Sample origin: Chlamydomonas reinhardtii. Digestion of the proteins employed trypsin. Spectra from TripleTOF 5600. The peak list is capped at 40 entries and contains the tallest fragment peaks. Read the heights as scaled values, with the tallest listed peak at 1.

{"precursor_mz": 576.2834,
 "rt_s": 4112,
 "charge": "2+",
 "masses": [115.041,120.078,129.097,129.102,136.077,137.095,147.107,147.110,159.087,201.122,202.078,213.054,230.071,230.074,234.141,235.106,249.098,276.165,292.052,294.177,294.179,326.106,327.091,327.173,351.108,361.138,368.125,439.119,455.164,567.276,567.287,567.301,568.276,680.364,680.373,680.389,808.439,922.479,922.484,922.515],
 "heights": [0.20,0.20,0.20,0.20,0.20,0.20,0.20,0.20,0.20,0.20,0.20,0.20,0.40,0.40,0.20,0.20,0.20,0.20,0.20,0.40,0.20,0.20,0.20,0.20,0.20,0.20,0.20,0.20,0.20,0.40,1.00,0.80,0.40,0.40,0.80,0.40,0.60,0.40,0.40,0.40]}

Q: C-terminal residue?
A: Lysine, i.e. K.

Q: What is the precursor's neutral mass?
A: The calculation (m/z − 1.00728) × 2 returns 1150.552 Da.

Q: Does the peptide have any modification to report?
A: No.

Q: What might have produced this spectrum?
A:
1. NDNQISWFK - very strong

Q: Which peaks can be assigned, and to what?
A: 120.078 is immonium F, 129.102 is y1-H2O, 147.110 is y1, 202.078 is a2, 213.054 is b2-NH3, 230.074 is b2, 294.179 is y2, 326.106 is b3-H2O, 327.091 is b3-NH3, 567.276 is prec-H2O^2, 567.287 is y4, 680.373 is y5, 808.439 is y6, 922.479 is y7

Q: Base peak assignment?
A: m/z 567.287 is y4: the last 4 residues (SWFK), charge 1+.